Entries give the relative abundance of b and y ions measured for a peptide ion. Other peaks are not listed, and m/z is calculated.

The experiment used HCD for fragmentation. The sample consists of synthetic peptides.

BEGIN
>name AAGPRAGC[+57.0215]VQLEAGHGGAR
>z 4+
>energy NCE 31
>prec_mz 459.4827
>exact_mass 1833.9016
143.081   51 [b(2)]
175.119   25 [y(1)]
200.103   8 [b(3)]
249.133   50 [y(5)^2+]
277.643   30 [y(6)^2+]
303.178   12 [y(3)]
313.162   56 [y(7)^2+]
360.199   78 [y(4)]
377.683   31 [y(8)^2+]
434.225   59 [y(9)^2+]
484.740   4 [b(10)^2+]
497.258   37 [y(5)]
498.254   15 [y(10)^2+]
545.943   8 [y(16)^3+]
554.271   77 [b(18)^3+]
554.279   77 [y(6)]
564.950   39 [y(17)^3+]
581.315   9 [b(7)]
588.629   14 [y(18)^3+]
625.316   100 [y(7)]
641.322   10 [b(13)^2+]
741.346   53 [b(8)]
754.359   87 [y(8)]
840.414   17 [b(9)]
867.443   42 [y(9)]
968.473   3 [b(10)]
995.502   4 [y(10)]
END

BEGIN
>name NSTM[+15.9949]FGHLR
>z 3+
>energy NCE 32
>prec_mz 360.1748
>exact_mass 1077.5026
175.119   61 [y(1)]
202.082   4 [b(2)]
213.135   37 [y(3)^2+]
241.645   31 [y(4)^2+]
288.203   66 [y(2)]
303.130   3 [b(3)]
315.180   37 [y(5)^2+]
388.697   13 [y(6)^2+]
425.262   40 [y(3)]
439.221   5 [y(7)^2+]
482.283   100 [y(4)]
629.352   84 [y(5)]
776.387   6 [y(6)]
END

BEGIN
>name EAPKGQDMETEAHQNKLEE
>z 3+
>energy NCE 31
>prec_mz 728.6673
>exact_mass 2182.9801
148.060   52 [y(1)]
201.087   40 [b(2)]
277.103   40 [y(2)]
298.140   5 [b(3)]
390.187   21 [y(3)]
429.195   5 [b(8)^2+]
449.225   54 [y(7)^2+]
483.256   6 [b(5)]
484.743   44 [y(8)^2+]
493.716   9 [b(9)^2+]
518.282   18 [y(4)]
544.240   11 [b(10)^2+]
599.789   37 [y(10)^2+]
611.315   11 [b(6)]
632.325   31 [y(5)]
664.310   15 [y(11)^2+]
712.809   21 [b(13)^2+]
726.342   31 [b(7)]
729.830   35 [y(12)^2+]
760.384   40 [y(6)]
776.838   14 [b(14)^2+]
787.344   28 [y(13)^2+]
833.860   36 [b(15)^2+]
857.382   10 [b(8)]
879.884   100 [y(15)^2+]
897.442   52 [y(7)]
897.907   29 [b(16)^2+]
943.931   30 [y(16)^2+]
954.449   21 [b(17)^2+]
968.480   26 [y(8)]
986.425   14 [b(9)]
992.457   46 [y(17)^2+]
1087.472   22 [b(10)]
1097.522   10 [y(9)]
1198.570   18 [y(10)]
1216.515   6 [b(11)]
1287.552   8 [b(12)]
1327.612   5 [y(11)]
END

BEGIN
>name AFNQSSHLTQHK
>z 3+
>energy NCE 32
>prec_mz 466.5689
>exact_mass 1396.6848
147.113   20 [y(1)]
219.113   30 [b(2)]
284.172   26 [y(2)]
333.156   2 [b(3)]
382.214   13 [y(6)^2+]
412.230   6 [y(3)]
425.730   8 [y(7)^2+]
443.214   1 [b(8)^2+]
461.214   1 [b(4)]
469.246   28 [y(8)^2+]
513.278   31 [y(4)]
533.275   14 [y(9)^2+]
590.297   100 [y(10)^2+]
626.362   28 [y(5)]
663.831   23 [y(11)^2+]
763.421   19 [y(6)]
850.453   18 [y(7)]
937.485   35 [y(8)]
END

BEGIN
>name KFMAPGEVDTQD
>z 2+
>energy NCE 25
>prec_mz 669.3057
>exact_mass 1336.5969
134.045   3 [y(1)]
262.103   35 [y(2)]
276.171   5 [b(2)]
363.151   13 [y(3)]
381.186   2 [b(7)^2+]
407.211   22 [b(3)]
430.720   2 [b(8)^2+]
478.178   7 [y(4)]
478.248   100 [b(4)]
488.234   4 [b(9)^2+]
538.758   24 [b(10)^2+]
575.301   6 [b(5)]
577.246   9 [y(5)]
602.787   10 [b(11)^2+]
632.323   3 [b(6)]
761.365   35 [b(7)]
763.310   2 [y(7)]
860.363   68 [y(8)]
931.400   15 [y(9)]
975.460   39 [b(9)]
1076.508   30 [b(10)]
1204.567   2 [b(11)]
END

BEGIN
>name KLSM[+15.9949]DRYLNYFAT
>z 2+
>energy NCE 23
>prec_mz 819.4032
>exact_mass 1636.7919
120.066   2 [y(1)]
191.103   2 [y(2)]
242.186   3 [b(2)]
338.171   3 [y(3)]
501.234   2 [y(4)]
569.290   6 [b(9)^2+]
591.281   3 [b(5)]
615.277   1 [y(5)]
650.821   29 [b(10)^2+]
724.356   65 [b(11)^2+]
728.361   6 [y(6)]
747.382   1 [b(6)]
759.874   100 [b(12)^2+]
910.445   2 [b(7)]
1023.529   5 [b(8)]
1047.526   3 [y(8)]
1137.572   4 [b(9)]
1162.553   1 [y(9)]
1300.635   4 [b(10)]
1396.620   2 [y(11)]
1447.704   1 [b(11)]
END

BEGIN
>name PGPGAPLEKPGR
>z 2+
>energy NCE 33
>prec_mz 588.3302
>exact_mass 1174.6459
155.081   18 [b(2)]
175.119   5 [y(1)]
232.140   1 [y(2)]
252.134   2 [b(3)]
309.156   9 [b(4)]
329.193   15 [y(3)]
350.211   1 [y(6)^2+]
380.193   45 [b(5)]
398.737   27 [y(7)^2+]
434.256   6 [y(8)^2+]
457.288   14 [y(4)]
462.767   5 [y(9)^2+]
477.246   2 [b(6)]
511.293   72 [y(10)^2+]
539.804   35 [y(11)^2+]
586.331   8 [y(5)]
590.330   1 [b(7)]
699.415   5 [y(6)]
796.468   100 [y(7)]
847.467   3 [b(9)]
867.505   7 [y(8)]
924.526   11 [y(9)]
1021.579   5 [y(10)]
1078.600   10 [y(11)]
END

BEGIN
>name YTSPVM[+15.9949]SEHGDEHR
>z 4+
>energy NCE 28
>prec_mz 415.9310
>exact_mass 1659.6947
175.119   13 [y(1)]
265.118   12 [b(2)]
312.178   12 [y(2)]
375.668   17 [y(6)^2+]
437.191   100 [y(11)^3+]
441.220   8 [y(3)]
449.203   5 [b(4)]
466.202   28 [y(12)^3+]
483.705   22 [y(8)^2+]
548.271   6 [b(5)]
557.223   52 [y(9)^2+]
606.757   34 [y(10)^2+]
613.269   17 [y(5)]
655.283   35 [y(11)^2+]
750.328   7 [y(6)]
966.402   4 [y(8)]
END

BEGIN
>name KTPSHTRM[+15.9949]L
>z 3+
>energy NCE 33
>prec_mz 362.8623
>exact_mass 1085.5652
132.102   22 [y(1)]
230.150   9 [b(2)]
276.150   14 [b(5)^2+]
279.137   10 [y(2)]
337.176   63 [y(5)^2+]
380.692   44 [y(6)^2+]
429.219   100 [y(7)^2+]
435.238   21 [y(3)]
479.742   44 [y(8)^2+]
536.286   81 [y(4)]
673.345   32 [y(5)]
760.377   53 [y(6)]
END

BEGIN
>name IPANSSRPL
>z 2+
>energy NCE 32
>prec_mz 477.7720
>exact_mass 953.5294
132.102   1 [y(1)]
211.144   6 [b(2)]
229.155   5 [y(2)]
282.181   2 [b(3)]
363.698   1 [b(7)^2+]
385.256   2 [y(3)]
412.225   4 [b(8)^2+]
421.230   100 [y(8)^2+]
472.288   8 [y(4)]
559.320   18 [y(5)]
673.363   60 [y(6)]
726.389   2 [b(7)]
744.400   77 [y(7)]
823.442   1 [b(8)]
841.453   39 [y(8)]
END

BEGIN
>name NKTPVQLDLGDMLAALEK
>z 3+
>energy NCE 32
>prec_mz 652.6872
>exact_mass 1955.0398
147.113   9 [y(1)]
221.126   1 [b(4)^2+]
243.145   25 [b(2)]
270.661   2 [b(5)^2+]
276.155   15 [y(2)]
334.690   18 [b(6)^2+]
344.193   19 [b(3)]
388.223   2 [y(7)^2+]
389.239   18 [y(3)]
391.232   5 [b(7)^2+]
441.246   9 [b(4)]
448.745   11 [b(8)^2+]
460.277   29 [y(4)]
505.287   3 [b(9)^2+]
530.789   3 [y(10)^2+]
531.314   45 [y(5)]
540.314   31 [b(5)]
591.312   1 [b(11)^2+]
644.398   33 [y(6)]
656.832   1 [b(12)^2+]
668.373   32 [b(6)]
708.874   1 [y(13)^2+]
775.438   24 [y(7)]
781.457   5 [b(7)]
784.411   1 [b(15)^2+]
806.934   1 [y(15)^2+]
857.458   2 [y(16)^2+]
890.465   28 [y(8)]
896.484   50 [b(8)]
947.487   100 [y(9)]
1009.568   2 [b(9)]
1060.571   21 [y(10)]
1066.589   1 [b(10)]
1175.598   24 [y(11)]
1181.616   6 [b(11)]
1288.682   10 [y(12)]
1312.657   2 [b(12)]
1416.740   1 [y(13)]
END

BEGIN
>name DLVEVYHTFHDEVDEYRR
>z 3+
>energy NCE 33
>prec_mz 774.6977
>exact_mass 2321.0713
175.119   28 [y(1)]
229.118   100 [b(2)]
247.645   4 [y(3)^2+]
312.167   12 [y(4)^2+]
328.187   39 [b(3)]
331.220   1 [y(2)]
419.214   6 [y(6)^2+]
457.229   28 [b(4)]
483.736   15 [y(7)^2+]
494.283   6 [y(3)]
541.249   5 [y(8)^2+]
556.298   6 [b(5)]
609.779   7 [y(9)^2+]
623.326   23 [y(4)]
683.313   15 [y(10)^2+]
719.361   2 [b(6)]
733.837   44 [y(11)^2+]
738.353   4 [y(5)]
802.366   53 [y(12)^2+]
837.421   3 [y(6)]
856.420   2 [b(7)]
883.898   71 [y(13)^2+]
933.432   40 [y(14)^2+]
957.468   2 [b(8)]
966.464   13 [y(7)]
997.953   65 [y(15)^2+]
1047.487   27 [y(16)^2+]
1081.491   4 [y(8)]
1218.550   3 [y(9)]
1356.622   2 [b(11)]
1365.618   2 [y(10)]
1466.666   1 [y(11)]
END

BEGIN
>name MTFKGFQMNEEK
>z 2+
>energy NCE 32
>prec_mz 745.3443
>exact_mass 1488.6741
147.113   17 [y(1)]
233.095   24 [b(2)]
380.164   2 [b(3)]
405.198   5 [y(3)]
508.259   2 [b(4)]
519.241   18 [y(4)]
555.766   29 [y(9)^2+]
565.280   6 [b(5)]
607.770   3 [b(10)^2+]
629.300   16 [y(10)^2+]
650.281   19 [y(5)]
679.824   10 [y(11)^2+]
712.349   7 [b(6)]
778.340   13 [y(6)]
840.407   6 [b(7)]
925.408   15 [y(7)]
971.448   4 [b(8)]
982.430   100 [y(8)]
1085.491   2 [b(9)]
1110.525   28 [y(9)]
1214.533   4 [b(10)]
1257.593   16 [y(10)]
1343.576   3 [b(11)]
1358.641   4 [y(11)]
END